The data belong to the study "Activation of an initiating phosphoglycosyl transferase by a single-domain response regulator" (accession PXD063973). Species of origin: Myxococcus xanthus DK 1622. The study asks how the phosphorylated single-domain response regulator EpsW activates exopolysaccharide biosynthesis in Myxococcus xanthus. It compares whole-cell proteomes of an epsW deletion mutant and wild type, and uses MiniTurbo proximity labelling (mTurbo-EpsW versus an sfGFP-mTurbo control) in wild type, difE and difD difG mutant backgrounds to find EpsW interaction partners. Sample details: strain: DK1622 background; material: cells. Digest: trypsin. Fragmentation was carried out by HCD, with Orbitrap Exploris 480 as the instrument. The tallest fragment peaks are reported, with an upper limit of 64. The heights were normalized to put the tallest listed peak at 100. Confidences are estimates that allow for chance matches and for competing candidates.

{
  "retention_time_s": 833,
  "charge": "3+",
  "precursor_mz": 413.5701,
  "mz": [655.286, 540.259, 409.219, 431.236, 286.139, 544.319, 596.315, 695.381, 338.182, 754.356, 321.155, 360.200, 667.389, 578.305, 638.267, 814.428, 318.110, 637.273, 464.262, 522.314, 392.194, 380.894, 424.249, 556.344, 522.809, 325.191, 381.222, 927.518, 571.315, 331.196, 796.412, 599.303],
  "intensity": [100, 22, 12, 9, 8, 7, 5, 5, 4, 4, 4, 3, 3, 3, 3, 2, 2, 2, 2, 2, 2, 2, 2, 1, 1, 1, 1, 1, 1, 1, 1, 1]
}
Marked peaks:
m/z 360.200: y(3)
m/z 431.236: y(4)
m/z 544.319: y(5)
m/z 596.315: b(6)
m/z 695.381: b(7)
m/z 578.305: b(6)-H2O
m/z 667.389: a(7)
First choice: SRPAPSVLANAR - 90%
Formula: C52H91N19O16
Monoisotopic mass: 1237.6891 Da
Precursor error: -0.5 ppm
Share of listed intensity explained: 17%
Cleavages seen: 4 of 11
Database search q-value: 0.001
Protein: Cell division protein FtsZ (ftsZ, Q1D0T7)
Protein positions: 335-346
Order not shown by the fragments: S1-S6, N10-R12